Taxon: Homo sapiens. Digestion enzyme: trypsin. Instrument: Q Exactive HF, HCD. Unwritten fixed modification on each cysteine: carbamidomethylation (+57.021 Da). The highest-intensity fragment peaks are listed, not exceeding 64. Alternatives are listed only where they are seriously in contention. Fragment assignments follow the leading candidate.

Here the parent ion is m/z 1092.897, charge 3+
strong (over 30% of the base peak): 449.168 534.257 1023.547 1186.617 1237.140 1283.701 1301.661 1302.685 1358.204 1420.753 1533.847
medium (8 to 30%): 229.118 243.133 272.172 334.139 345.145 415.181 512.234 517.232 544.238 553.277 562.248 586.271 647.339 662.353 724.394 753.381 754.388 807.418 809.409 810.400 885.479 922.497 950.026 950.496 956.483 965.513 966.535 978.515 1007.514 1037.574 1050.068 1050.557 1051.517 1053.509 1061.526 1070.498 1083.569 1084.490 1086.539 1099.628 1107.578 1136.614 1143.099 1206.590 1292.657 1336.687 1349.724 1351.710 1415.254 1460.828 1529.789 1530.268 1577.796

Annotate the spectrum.
internal DI at 229.118 | internal LE at 243.133 | b3 at 334.139 | internal ADDI at 415.181 | b4 at 449.168 | a5 at 534.257 | b5-H2O at 544.238 | b5 at 562.248 | y6 at 662.353 | y7 at 809.409 | y15^2 at 885.479 | y8 at 922.497 | y16^2 at 950.026 | y9 at 1023.547 | y18^2 at 1050.068 | y19^2 at 1107.578 | y10 at 1136.614 | y20^2 at 1143.099 | y21^2 at 1186.617 | y22^2 at 1237.140 | y11 at 1283.701 | y23-H2O^2 at 1292.657 | y23^2 at 1301.661 | y24^2 at 1358.204 | y12 at 1420.753 | y27^2 at 1529.789 | y13 at 1533.847

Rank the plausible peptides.
FADDILETSADSLEHVLHFITIFTGSIER, probability 0.90

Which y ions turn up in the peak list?
y6, y7, y8, y9, y10, y11, y12, y13, y15, y16, y18, y19, y20, y21, y22, y23, y24 and y27.

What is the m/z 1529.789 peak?
It is y27^2 at m/z 1529.789: the last 27 residues (DDILETSADSLEHVLHFITIFTGSIER), charge 2+.